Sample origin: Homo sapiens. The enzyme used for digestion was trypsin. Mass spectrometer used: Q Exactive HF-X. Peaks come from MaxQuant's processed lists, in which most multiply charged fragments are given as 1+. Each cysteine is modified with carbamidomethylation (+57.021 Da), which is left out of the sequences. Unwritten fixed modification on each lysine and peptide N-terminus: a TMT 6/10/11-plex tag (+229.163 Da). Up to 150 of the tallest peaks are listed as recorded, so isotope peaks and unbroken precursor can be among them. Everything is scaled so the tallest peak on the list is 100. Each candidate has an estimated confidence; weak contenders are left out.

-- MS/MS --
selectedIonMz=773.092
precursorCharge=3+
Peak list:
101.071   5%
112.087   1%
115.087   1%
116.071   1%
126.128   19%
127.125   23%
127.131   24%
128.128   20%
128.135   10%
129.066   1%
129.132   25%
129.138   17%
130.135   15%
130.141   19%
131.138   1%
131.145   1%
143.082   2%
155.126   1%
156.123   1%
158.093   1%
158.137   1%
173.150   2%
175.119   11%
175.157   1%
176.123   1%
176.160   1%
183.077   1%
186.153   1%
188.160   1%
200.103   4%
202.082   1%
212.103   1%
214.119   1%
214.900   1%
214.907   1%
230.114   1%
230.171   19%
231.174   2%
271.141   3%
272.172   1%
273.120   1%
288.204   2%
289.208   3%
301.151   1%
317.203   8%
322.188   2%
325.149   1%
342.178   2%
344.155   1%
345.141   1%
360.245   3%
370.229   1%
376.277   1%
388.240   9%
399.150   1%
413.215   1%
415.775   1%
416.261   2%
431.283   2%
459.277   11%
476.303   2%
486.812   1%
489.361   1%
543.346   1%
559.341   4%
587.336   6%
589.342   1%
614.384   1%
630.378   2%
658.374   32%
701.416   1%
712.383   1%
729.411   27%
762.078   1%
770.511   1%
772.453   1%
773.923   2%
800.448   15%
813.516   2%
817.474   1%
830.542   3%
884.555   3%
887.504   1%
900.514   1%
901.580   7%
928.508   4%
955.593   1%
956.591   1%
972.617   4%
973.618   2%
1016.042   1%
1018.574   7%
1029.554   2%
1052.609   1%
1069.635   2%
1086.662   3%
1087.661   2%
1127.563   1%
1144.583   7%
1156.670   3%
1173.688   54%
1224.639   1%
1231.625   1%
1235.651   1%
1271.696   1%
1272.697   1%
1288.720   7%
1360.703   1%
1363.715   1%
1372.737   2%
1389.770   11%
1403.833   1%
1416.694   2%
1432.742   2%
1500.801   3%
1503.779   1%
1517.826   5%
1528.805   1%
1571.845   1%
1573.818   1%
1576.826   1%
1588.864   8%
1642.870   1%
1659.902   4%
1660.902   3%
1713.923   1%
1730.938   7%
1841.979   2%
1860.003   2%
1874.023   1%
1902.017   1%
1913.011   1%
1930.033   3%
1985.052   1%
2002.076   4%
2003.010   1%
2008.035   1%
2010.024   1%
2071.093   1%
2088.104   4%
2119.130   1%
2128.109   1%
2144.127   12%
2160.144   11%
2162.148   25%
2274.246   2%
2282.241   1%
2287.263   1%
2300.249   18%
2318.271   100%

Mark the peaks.
175.119,y1 +R
288.204,y2 +L
416.261,y3 +Q
830.542,y5 +GK
415.775,y5++
901.580,y6 +A
972.617,y7 +A
486.812,y7++
1086.662,y8 +N
1173.688,y9 +S
1288.720,y10 +N(+0.98)
1389.770,y11 +T
1517.826,y12 +Q
1588.864,y13 +A
1659.902,y14 +A
1730.938,y15 +A
1930.033,y17 +AQ
317.203,b1 +S
388.240,b2 +A
459.277,b3 +A
587.336,b4 +Q
658.374,b5 +A
729.411,b6 +A
800.448,b7 +A
928.508,b8 +Q
1029.554,b9 +T
1144.583,b10 +N(+0.98)
1231.625,b11 +S
1416.694,b13 +NA
1902.017,b16 +AGK
158.093,y1-NH3
813.516,y5-NH3
884.555,y6-NH3
955.593,y7-NH3
1069.635,y8-NH3
1156.670,y9-NH3
1271.696,y10-NH3
1372.737,y11-NH3
1500.801,y12-NH3
1571.845,y13-NH3
1642.870,y14-NH3
1713.923,y15-NH3
1841.979,y16-NH3
1913.011,y17-NH3
370.229,b2-H2O
712.383,b6-NH3
1127.563,b10-NH3
289.208,a1
360.245,a2
431.283,a3
559.341,a4
630.378,a5
701.416,a6
772.453,a7
900.514,a8
1874.023,a16
115.087,internal AA-CO
129.066,internal AG
143.082,internal AA
200.103,internal AQ
202.082,internal SN
212.103,internal QT-H2O
214.119,internal AAA
230.114,internal QT
271.141,internal AAQ
273.120,internal SNA
301.151,internal AQT
342.178,internal AAQA
344.155,internal SNAA
345.141,internal QTN(+0.98)
543.346,internal GKQ
614.384,internal AGKQ
101.071,imm(Q)
112.087,imm(R-NH3)
230.171,cleaved tag
126.128,reporter ion
127.125,reporter ion
127.131,reporter ion
128.128,reporter ion
128.135,reporter ion
129.132,reporter ion
129.138,reporter ion
130.135,reporter ion
130.141,reporter ion
131.138,reporter ion
131.145,reporter ion
176.123,y1 isotope
231.174,cleaved tag isotope
956.591,y7-NH3 isotope
973.618,y7 isotope
1087.661,y8 isotope
1272.697,y10-NH3 isotope
1660.902,y14 isotope

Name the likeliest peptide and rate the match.
SAAQAAAQTN(+0.98)SNAAGKQLR, 0.99

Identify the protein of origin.
SERPINE1 mRNA-binding protein 1 (SERBP1, Q8NC51), residues 53 to 71.

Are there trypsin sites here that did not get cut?
The number of missed sites is 1: after K16.

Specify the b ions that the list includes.
b1, b2, b3, b4, b5, b6, b7, b8, b9, b10, b11, b13 and b16.

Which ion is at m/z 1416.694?
m/z 1416.694 is b13: the first 13 residues (SAAQAAAQTNSNA), charge 1+.